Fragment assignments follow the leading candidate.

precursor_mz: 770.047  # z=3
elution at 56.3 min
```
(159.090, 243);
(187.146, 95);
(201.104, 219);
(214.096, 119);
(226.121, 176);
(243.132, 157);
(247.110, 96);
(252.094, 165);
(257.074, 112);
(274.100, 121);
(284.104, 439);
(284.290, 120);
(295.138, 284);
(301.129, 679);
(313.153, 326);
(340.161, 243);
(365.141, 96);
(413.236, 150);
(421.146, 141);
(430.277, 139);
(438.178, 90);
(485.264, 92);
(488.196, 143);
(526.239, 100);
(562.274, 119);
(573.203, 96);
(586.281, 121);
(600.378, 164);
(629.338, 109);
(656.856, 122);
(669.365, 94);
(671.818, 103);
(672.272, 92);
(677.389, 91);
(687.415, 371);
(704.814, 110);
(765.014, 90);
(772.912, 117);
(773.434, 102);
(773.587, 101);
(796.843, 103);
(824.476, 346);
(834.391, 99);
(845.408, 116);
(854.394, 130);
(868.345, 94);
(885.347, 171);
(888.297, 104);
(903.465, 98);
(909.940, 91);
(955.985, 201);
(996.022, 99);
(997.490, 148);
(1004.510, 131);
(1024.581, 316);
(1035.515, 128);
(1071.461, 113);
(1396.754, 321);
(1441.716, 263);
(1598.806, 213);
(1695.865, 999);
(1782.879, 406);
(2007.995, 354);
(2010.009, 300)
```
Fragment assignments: y4 = 430.277, y6 +GI = 600.378, y7 +S = 687.415, y8 +H = 824.476, y10 +SI = 1024.581, y14 = 1396.754, y16 +SD = 1598.806, y17 +P = 1695.865, y18 +S = 1782.879, y20(2+) +GA = 955.985, y21 +P = 2007.995, y21(2+) = 1004.510, b2 +WN = 301.129, b5 +PGA = 526.239, b2-NH3 = 284.104, b4-NH3 = 438.178, PGA internal = 226.121, PGAS internal = 313.153, NPGA internal = 340.161, imm. W = 159.090
Sequences that fit:
  WNPGASPSDTGDVSIHSGIIAAR (prob. 99%)
Mods: none; From protein: Glycogen debranching enzyme (Agl, A6HVA9); Protein positions: 680-702; Organism: Rattus norvegicus; Residues whose order the peaks leave open: W1-N2, G4-A5, S8-D9, T10-V13, S14-I15, G18-I19, I20-R23

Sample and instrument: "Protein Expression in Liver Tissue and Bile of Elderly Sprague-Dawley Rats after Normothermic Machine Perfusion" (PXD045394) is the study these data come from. Species sampled: Rattus norvegicus. The digesting enzyme was trypsin. The mass spectrometer used for acquisition was impact II.